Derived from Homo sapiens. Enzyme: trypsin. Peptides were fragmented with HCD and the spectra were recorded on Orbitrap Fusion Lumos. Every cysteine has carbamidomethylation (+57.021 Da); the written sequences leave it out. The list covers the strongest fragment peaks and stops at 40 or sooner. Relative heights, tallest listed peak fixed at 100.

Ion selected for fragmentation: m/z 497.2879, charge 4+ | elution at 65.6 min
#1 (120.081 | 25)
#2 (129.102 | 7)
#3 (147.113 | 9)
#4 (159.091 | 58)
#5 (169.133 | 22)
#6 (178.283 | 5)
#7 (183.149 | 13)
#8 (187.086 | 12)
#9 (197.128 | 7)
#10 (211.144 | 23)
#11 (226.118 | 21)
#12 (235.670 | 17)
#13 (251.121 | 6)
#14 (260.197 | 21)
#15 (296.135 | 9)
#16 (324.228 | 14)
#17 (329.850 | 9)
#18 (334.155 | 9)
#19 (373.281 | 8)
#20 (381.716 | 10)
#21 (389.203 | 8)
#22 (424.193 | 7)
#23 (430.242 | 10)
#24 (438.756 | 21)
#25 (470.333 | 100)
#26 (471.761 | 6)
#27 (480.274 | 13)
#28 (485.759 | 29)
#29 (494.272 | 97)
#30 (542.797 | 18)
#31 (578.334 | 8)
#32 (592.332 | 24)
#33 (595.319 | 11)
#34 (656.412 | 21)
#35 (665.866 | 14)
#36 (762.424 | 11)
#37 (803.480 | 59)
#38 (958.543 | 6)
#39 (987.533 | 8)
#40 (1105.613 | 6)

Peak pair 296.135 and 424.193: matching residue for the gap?
The distance between the peaks is 128.058, which fits the residue mass of glutamine (Q), 128.059.

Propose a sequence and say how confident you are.
SAHQKPLPQPVFWPLLK, 99%

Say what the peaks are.
y4 = 470.333, b9 2+ = 494.272, y6 = 803.480, immonium W = 159.091, b9-NH3 2+ = 485.759, immonium F = 120.081, b11 2+ = 592.332, int. PL = 211.144, int. PV-CO = 169.133, y2 = 260.197, int. PQ = 226.118, y5 = 656.412, b10 2+ = 542.797, y4 2+ = 235.670, int. PLL = 324.228, b12 2+ = 665.866, int. PL-CO = 183.149, b7 = 762.424, b8 2+ = 430.242, b7 2+ = 381.716, b3 = 296.135, b9 3+ = 329.850, y1 = 147.113, int. FW = 334.155, b9 = 987.533, y3 = 373.281, int. PV = 197.128, b4 = 424.193, y1-H2O = 129.102

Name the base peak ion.
m/z 470.333 = y4; the last 4 residues (PLLK), charge 1+.

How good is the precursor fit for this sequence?
The error is -1.3 ppm relative to the theoretical m/z of 497.2885.